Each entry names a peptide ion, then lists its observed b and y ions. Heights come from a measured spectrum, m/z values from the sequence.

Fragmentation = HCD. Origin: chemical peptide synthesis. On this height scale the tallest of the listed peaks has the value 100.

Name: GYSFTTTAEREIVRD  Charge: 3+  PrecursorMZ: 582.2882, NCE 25
134.045 1 y1+
221.092 13 b2+
290.146 1 y2+
308.124 7 b3+
389.214 1 y3+
394.225 1 y6++
458.746 1 y7++
494.265 1 y8++
502.298 1 y4+
544.788 4 y9++
556.240 1 b5+
595.312 16 y10++
645.836 41 y11++
719.370 31 y12++
762.886 100 y13++

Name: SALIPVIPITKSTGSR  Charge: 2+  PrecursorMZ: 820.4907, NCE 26
159.076 3 b2+
272.160 74 b3+
385.245 23 b4+
473.769 4 y9++
482.297 1 b5+
507.252 1 y5+
530.311 5 y10++
581.366 6 b6+
628.372 95 y12++
684.914 9 y13++
694.450 4 b7+
736.395 1 y7+
741.456 2 y14++
946.532 38 y9+
1059.616 5 y10+
1158.684 3 y11+
1255.737 100 y12+

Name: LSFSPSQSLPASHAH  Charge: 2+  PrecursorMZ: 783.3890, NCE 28
156.077 16 y1+
201.123 15 b2+
227.114 8 y2+
348.192 8 b3+
364.173 8 y3+
410.209 1 y8++
435.224 19 b4+
451.205 8 y4+
474.238 2 y9++
517.754 4 y10++
522.242 5 y5+
532.277 3 b5+
566.281 78 y11++
609.797 37 y12++
619.295 100 y6+
670.336 1 b13++
683.331 13 y13++
705.854 1 b14++
726.847 8 y14++
732.379 15 y7+
747.367 4 b7+
819.411 25 y8+
834.399 3 b8+
947.469 9 y9+
947.483 9 b9+
1034.501 12 y10+
1131.554 62 y11+
1218.586 11 y12+
1339.664 1 b13+
1365.655 2 y13+
1410.701 3 b14+
1452.687 1 y14+

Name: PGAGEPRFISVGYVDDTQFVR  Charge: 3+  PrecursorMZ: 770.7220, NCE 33
155.081 36 b2+
175.119 29 y1+
226.119 22 b3+
274.187 4 y2+
283.140 12 b4+
333.172 4 b7++
406.706 4 b8++
412.183 19 b5+
421.256 7 y3+
463.248 11 b9++
506.764 29 b10++
549.314 10 y4+
556.298 4 b11++
584.809 28 b12++
650.362 49 y5+
666.341 7 b13++
765.389 41 y6+
812.405 4 b8+
880.416 100 y7+
881.426 39 b17++
925.489 10 b9+
949.992 35 y16++
979.484 49 y8+
1012.521 18 b10+
1014.513 9 y17++
1043.024 13 y18++
1078.542 17 y19++
1107.053 64 y20++
1111.589 9 b11+
1142.548 12 y9+
1168.611 36 b12+
1199.569 36 y10+
1298.638 5 y11+
1331.674 16 b13+
1385.670 4 y12+

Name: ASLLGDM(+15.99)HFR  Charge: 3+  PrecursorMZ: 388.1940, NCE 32
159.076 39 b2+
175.119 41 y1+
230.127 23 y3++
303.644 35 y4++
322.187 69 y2+
361.158 19 y5++
389.669 100 y6++
446.211 70 y7++
459.246 65 y3+
502.753 3 y8++
546.269 1 y9++
606.282 26 y4+
721.309 13 y5+
778.330 91 y6+
891.414 23 y7+